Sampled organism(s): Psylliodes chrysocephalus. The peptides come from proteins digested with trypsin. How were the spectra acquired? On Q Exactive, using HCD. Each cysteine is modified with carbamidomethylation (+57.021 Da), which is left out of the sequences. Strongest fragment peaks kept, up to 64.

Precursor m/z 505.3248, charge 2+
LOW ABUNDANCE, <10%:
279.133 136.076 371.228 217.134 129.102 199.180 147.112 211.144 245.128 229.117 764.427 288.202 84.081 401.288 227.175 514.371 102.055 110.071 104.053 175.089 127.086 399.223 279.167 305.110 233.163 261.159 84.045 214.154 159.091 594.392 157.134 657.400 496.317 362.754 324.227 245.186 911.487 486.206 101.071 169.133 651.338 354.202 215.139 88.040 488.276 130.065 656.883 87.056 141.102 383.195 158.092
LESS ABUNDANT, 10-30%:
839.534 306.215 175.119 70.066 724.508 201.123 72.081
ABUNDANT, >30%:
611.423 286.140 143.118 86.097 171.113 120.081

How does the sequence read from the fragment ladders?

A neutral mass of 1008.635 Da follows from the precursor at m/z 505.3248 with charge 2+.

y-ion series, C-terminus onward, starting at 19.018 (water plus a proton):
y1 175.119: +156.101 = R
y2 288.202: +113.083 = L/I
y3 401.288: +113.086 = L/I
y4 514.371: +113.083 = L/I
y5 611.423: +97.052 = P
y6 724.508: +113.085 = L/I
y7 839.534: +115.026 = D
From: last y ion; to: whole peptide (MH+); difference: 170.11 = tentatively A + V, or G + L/I, order unknown

b-ion series, N-terminus onward, starting at 1.007 (a proton):
b2 171.113: +170.106 = tentatively A + V, or G + L/I, order unknown
b3 286.140: +115.027 = D
b4 399.223: +113.083 = L/I

Sequence with mass gaps: [170.106]DLPLLLR. Read L as L or I.

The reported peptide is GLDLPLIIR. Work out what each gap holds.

170.106: GL, 170.106 by calculation
The peptide's calculated mass is 1008.633 Da.

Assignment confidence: 99%
Fragment assignments: immonium P = 70.066, immonium L/I = 86.097, immonium D = 88.040, a(2) = 143.118, y(1)-NH3 = 158.092, b(2) = 171.113, y(1) = 175.119, internal LI-CO = 199.180, internal LD-CO = 201.123, internal LP = 211.144, internal LI = 227.175, internal LD = 229.117, b(3) = 286.140, y(2) = 288.202, y(5)++ = 306.215, internal LPL = 324.227, y(6)++ = 362.754, a(4) = 371.228, b(4) = 399.223, y(3) = 401.288, p-H2O++ = 496.317, y(4) = 514.371, y(5)-NH3 = 594.392, y(5) = 611.423, y(6) = 724.508, y(7) = 839.534